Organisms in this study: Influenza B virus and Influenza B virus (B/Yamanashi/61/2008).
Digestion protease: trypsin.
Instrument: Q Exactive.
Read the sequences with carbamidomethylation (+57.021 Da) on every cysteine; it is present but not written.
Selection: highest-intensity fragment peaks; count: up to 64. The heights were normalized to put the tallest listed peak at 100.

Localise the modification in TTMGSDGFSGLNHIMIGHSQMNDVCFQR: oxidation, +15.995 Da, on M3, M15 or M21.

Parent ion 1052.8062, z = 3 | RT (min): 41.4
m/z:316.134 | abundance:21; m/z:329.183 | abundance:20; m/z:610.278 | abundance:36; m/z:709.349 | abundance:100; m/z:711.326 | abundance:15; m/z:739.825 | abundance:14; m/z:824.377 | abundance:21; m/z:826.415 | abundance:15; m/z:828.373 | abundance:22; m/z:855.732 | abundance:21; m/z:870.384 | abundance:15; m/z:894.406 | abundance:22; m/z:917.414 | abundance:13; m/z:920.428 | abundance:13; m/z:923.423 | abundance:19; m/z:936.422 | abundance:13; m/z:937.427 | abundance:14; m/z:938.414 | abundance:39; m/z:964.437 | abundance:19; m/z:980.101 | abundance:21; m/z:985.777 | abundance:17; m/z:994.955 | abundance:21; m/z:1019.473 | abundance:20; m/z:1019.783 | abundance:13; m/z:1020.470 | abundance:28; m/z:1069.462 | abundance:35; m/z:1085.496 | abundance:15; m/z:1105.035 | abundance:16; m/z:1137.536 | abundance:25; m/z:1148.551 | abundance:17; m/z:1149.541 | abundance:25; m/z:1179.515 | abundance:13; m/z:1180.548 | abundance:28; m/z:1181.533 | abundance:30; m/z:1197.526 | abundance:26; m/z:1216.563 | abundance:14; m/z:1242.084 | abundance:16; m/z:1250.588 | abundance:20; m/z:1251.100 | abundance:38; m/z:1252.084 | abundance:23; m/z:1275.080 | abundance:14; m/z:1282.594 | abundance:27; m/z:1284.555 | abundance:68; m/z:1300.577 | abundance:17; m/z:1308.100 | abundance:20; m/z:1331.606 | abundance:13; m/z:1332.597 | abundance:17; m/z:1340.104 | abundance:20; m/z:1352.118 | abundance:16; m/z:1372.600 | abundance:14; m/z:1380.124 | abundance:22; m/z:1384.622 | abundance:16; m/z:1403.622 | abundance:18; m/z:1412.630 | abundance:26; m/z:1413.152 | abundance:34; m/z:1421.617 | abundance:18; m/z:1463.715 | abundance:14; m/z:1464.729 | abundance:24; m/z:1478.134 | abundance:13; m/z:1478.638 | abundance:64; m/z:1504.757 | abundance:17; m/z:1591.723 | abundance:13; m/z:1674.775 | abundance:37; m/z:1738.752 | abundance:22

y8 at 1069.462, y10 at 1284.555 and y12 at 1478.638 can be explained by M15 but not by M21. y20^2 at 1180.548, y22^2 at 1282.594 and y14 at 1738.752 can be explained by M15 but not by M3. Modification site M15, peptide TTMGSDGFSGLNHIM(ox)IGHSQMNDVCFQR.

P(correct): 0.99
Fragment assignments:
m/z 316.13: b3-H2O
m/z 610.28: y4
m/z 709.35: y5
m/z 739.83: y12^2
m/z 824.38: y6
m/z 917.41: y15-H2O^2
m/z 938.41: y7
m/z 994.96: y16^2
m/z 1069.46: y8
m/z 1148.55: y20-CH4SO^2
m/z 1179.52: y9-H2O
m/z 1180.55: y20^2
m/z 1197.53: y9
m/z 1250.59: y22-CH4SO^2
m/z 1251.10: y22-CH4SO^2 isotope
m/z 1282.59: y22^2
m/z 1284.56: y10
m/z 1308.10: y23-CH4SO^2
m/z 1331.61: y23-NH3^2
m/z 1340.10: y23^2
m/z 1421.62: y11
m/z 1478.64: y12
m/z 1591.72: y13
m/z 1738.75: y14